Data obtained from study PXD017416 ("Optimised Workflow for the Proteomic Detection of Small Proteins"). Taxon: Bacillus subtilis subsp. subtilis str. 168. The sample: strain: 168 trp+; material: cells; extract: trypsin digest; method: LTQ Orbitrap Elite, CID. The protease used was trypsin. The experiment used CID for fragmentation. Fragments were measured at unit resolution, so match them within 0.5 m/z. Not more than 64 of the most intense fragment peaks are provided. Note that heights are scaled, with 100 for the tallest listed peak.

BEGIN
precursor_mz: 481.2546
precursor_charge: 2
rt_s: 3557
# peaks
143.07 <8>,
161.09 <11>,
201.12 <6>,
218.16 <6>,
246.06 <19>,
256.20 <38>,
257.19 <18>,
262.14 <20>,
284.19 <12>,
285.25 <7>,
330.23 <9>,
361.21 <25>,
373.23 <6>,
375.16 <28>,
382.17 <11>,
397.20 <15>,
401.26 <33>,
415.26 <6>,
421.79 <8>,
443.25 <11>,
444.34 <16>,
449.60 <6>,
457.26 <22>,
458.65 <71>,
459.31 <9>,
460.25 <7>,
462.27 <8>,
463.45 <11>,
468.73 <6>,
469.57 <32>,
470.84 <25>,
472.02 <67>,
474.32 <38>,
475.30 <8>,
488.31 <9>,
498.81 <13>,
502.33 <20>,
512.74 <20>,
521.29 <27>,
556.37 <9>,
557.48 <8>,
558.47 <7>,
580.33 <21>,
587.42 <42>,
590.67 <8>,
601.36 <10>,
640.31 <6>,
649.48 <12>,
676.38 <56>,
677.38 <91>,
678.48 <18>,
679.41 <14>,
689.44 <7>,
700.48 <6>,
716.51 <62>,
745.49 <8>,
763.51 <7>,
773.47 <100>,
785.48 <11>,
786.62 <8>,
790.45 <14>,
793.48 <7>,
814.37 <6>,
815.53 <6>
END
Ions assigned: 262.14 is y2+, 361.21 is y3+, 474.32 is y4+, 587.42 is y5+, 716.51 is y6+, 773.47 is y7+, 246.06 is b2+, 375.16 is b3+, 488.31 is b4+, 601.36 is b5+, 700.48 is b6+, 815.53 is b7+, 457.26 is y4-NH3+, 161.09 is a1+, 218.16 is a2+, 472.02 is p-H2O++, 475.30 is y4+ M+1
Suggested sequence: [Carbamidomethyl]-MGEIIVDK - low, 60% or M[Carbamidomethyl]GEIIVDK - very low, 10%
These differ only in where the modification sits.